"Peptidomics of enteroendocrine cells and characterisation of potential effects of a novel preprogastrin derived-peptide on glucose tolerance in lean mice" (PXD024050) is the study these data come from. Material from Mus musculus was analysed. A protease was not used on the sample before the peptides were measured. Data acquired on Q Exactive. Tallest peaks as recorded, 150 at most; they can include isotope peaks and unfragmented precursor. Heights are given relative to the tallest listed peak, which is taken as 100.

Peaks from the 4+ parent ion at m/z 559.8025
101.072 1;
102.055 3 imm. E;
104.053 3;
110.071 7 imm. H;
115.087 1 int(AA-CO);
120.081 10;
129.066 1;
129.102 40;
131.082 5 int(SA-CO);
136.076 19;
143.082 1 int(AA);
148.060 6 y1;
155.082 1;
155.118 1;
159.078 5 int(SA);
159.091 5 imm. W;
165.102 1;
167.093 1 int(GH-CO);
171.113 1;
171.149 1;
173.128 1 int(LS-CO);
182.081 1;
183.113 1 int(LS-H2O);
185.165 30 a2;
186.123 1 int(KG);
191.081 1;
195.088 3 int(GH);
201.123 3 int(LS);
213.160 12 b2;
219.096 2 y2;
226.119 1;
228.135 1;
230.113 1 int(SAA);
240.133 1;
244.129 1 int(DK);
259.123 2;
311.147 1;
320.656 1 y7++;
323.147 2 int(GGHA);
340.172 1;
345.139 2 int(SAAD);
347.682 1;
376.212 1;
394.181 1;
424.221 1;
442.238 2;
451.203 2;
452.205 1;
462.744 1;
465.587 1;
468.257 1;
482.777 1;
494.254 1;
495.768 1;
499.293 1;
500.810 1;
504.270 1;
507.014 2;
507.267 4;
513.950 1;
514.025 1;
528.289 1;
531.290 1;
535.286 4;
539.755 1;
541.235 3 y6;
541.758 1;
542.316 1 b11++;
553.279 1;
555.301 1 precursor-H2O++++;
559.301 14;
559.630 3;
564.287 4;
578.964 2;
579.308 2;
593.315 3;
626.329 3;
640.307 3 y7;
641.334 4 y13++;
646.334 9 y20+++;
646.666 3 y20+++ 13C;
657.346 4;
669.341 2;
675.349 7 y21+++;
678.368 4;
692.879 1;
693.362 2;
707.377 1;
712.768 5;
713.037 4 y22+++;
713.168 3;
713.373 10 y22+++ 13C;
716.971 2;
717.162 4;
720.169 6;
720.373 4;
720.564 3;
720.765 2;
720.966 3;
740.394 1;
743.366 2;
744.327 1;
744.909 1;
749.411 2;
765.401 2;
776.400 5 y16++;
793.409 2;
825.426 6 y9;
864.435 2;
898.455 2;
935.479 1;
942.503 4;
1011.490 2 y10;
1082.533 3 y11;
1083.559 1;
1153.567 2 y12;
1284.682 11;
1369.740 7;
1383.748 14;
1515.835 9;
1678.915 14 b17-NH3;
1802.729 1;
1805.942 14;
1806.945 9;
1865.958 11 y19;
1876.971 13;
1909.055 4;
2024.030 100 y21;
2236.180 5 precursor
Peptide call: VLSAADKGNVKAAWGKVGGHAAE
Confidence in the match: almost certain, 99%
Not ruled out: none found
Error: +2.2 ppm; Backbone bonds with an ion: 14 of 22; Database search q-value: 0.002; Protein: Hemoglobin subunit alpha (HBA, P01966); Taxon: Bos taurus; Measured neutral mass: 2235.181 Da; Stretches of unproven order: A5-K7, G8-V10, G15-K16, G18-A21